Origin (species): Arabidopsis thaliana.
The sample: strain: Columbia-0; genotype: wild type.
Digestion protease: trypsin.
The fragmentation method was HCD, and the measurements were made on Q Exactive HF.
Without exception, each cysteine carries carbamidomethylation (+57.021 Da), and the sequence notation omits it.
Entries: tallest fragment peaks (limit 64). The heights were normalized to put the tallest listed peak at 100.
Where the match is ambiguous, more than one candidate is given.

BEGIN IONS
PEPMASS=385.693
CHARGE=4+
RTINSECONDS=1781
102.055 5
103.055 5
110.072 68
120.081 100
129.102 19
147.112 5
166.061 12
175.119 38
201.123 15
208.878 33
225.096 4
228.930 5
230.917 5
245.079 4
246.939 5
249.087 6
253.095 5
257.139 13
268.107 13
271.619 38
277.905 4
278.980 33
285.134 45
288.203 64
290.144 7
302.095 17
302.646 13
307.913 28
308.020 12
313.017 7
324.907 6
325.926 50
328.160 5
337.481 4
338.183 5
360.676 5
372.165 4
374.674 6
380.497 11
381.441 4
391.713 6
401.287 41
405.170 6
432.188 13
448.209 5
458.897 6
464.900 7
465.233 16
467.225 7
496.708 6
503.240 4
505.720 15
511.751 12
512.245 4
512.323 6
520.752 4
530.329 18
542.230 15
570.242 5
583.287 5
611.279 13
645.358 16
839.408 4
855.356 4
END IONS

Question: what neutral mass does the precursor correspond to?
Multiplying (m/z − 1.00728) by 4 gives a neutral mass of 1538.743 Da.

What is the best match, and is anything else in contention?
FHSKEEHDELLR
Probability correct: 0.99

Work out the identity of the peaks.
- 120.081: immonium F
- 110.072: immonium H
- 288.203: y2
- 285.134: b2
- 401.287: y3
- 175.119: y1
- 530.329: y4
- 645.358: y5
- 505.720: b8++
- 257.139: a2
- 511.751: y8-H2O++
- 380.497: b9+++
- 464.900: y11+++
- 496.708: b8-H2O++
- 512.323: y4-H2O
- 391.713: y6++
- 448.209: b7++
- 570.242: b9++
- 253.095: HD internal
- 102.055: immonium E
- 381.441: prec-NH3++++
- 512.245: y8-NH3++
- 337.481: b8+++
- 245.079: DE internal
- 520.752: y8++
- 225.096: HS internal
- 372.165: b3

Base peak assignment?
You are looking at immonium F at m/z 120.081, which corresponds to the immonium ion of phenylalanine.

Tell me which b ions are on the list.
b2, b3, b7, b8 and b9.

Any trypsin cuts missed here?
Yes: after K4 (1 in all).